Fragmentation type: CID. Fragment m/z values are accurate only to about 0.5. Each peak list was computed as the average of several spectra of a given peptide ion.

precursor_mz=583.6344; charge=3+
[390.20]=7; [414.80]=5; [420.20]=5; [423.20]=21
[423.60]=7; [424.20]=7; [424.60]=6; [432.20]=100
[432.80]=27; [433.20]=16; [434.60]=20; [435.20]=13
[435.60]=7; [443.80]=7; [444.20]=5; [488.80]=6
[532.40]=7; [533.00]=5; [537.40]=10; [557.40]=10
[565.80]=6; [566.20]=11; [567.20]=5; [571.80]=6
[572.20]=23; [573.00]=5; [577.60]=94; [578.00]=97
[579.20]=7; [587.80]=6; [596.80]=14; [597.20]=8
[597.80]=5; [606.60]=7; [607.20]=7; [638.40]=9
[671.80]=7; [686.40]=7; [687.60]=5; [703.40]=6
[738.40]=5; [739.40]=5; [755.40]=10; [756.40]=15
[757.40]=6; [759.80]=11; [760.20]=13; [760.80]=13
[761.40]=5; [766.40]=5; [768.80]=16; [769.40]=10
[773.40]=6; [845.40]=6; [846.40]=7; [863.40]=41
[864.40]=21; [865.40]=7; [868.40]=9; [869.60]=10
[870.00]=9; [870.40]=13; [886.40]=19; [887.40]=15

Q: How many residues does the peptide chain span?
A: 15 residues.

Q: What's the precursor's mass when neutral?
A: M = (m/z − 1.00728) × 3 = 1747.881 Da.

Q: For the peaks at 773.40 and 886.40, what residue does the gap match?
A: A gap of 113.00 fits leucine or isoleucine (L/I), residue mass 113.08.

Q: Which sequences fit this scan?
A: VIMNVESLPQTFENK - 0.99

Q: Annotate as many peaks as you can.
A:
390.20	y3
432.20	y7^2+
488.80	y8^2+
532.40	y9^2+
537.40	y4
557.40	b5
578.00	parent-H2O^3+
596.80	y10^2+
638.40	y5
686.40	b6
703.40	y12^2+
755.40	b7-H2O
766.40	y6
768.80	y13^2+
773.40	b7
863.40	y7
864.40	y7 isotope
886.40	b8